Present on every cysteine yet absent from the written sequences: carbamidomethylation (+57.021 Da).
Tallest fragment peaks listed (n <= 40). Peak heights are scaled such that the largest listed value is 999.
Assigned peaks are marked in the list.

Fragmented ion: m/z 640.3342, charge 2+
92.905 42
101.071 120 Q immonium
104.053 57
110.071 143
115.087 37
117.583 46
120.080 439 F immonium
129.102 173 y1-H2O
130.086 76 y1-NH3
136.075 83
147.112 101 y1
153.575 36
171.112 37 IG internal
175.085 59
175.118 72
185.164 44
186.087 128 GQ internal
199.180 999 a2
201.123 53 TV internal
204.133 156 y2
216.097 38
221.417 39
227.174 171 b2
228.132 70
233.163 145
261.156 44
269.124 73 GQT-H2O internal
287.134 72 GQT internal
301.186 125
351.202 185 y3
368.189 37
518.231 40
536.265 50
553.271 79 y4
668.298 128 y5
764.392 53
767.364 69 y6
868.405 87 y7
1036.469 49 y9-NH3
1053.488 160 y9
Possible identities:
- LIGQTVDW[Oxidation]FGK | 0.90
Modifications: oxidation on W8 | Calculated monoisotopic mass: 1278.6608 Da | Share of listed intensity explained: 73% | Organism: Nitrospira moscoviensis | Measured neutral mass: 1278.654 Da | Order taken from the database: G3-Q4

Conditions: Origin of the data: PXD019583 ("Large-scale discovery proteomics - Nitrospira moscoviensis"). Sample species: Nitrospira moscoviensis. The sample: run type: fraction series; strain: M-1; genome: NZ_CP011801.1; material: cells; medium: NOB mineral salts medium with nitrite; setting: membrane bioreactor, steady state; extract: soluble protein fraction, high pH reversed-phase fractionated; fraction: high pH fraction 7. The peptides result from digestion with trypsin. The experiment used Q Exactive as its mass spectrometer.